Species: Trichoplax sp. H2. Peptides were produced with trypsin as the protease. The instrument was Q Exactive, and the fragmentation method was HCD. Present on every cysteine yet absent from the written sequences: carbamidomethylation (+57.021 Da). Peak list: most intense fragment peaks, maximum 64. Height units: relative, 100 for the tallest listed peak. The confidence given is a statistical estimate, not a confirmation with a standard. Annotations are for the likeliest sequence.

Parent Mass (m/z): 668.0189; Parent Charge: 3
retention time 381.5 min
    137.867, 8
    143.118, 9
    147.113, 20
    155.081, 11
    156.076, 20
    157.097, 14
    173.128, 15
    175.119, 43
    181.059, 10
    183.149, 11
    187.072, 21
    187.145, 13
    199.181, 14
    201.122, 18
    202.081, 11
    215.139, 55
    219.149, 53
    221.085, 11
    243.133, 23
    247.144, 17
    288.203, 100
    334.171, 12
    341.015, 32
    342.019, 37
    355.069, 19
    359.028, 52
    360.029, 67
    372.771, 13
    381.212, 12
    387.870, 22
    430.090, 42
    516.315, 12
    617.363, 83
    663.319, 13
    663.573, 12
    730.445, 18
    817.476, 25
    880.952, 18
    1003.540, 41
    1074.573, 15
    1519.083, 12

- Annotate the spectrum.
  175.119 y1+ +R, 288.203 y2+ +L, 516.315 y4+ +LD, 617.363 y5+ +T, 730.445 y6+ +L, 817.476 y7+ +S, 1003.540 y9+ +GE, 1074.573 y10+ +A, 247.144 b2+ +FV, 334.171 b3+ +S, 219.149 a2+, 381.212 int VSPP

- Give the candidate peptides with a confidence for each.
  1. FVSPPVETAAGESLTLDLR: 99%